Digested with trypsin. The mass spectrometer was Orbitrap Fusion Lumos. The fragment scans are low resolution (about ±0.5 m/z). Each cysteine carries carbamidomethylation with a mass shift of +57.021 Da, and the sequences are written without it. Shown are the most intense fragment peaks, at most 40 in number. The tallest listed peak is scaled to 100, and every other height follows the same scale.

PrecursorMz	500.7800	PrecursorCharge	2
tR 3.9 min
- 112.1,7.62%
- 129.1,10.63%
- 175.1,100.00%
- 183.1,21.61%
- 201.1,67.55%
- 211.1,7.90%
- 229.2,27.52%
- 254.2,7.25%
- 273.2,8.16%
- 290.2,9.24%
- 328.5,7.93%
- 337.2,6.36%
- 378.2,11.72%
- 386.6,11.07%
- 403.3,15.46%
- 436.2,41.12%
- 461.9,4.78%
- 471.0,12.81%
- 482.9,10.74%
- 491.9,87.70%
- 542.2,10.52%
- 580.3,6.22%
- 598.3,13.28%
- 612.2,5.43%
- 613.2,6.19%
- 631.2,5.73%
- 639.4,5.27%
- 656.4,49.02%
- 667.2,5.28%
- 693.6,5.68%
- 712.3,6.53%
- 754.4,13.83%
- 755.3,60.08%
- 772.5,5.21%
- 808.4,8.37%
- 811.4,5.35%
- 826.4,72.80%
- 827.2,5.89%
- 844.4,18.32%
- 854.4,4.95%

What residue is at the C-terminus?
Arginine, symbol R.

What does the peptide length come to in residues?
Residue count: 8.

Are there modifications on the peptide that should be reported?
No, nothing to report.

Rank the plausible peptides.
EVVNRLDR 0.99

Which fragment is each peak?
[(175.1, "y1"), (491.9, "precursor-H2O++"), (826.4, "b7"), (201.1, "a2"), (656.4, "y5-NH3"), (436.2, "y7++"), (229.2, "b2"), (403.3, "y3"), (598.3, "b5"), (542.2, "y4-NH3"), (290.2, "y2"), (808.4, "b7-H2O"), (273.2, "y2-NH3"), (211.1, "b2-H2O"), (337.2, "y5++"), (580.3, "b5-H2O"), (827.2, "b7 M+1"), (693.6, "b6-H2O"), (772.5, "y6"), (854.4, "y7-NH3")]

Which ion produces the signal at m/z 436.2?
The peak at m/z 436.2 is assigned to y7++, which represents the last 7 residues (VVNRLDR), charge 2+.

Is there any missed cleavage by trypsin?
1 missed, following R5.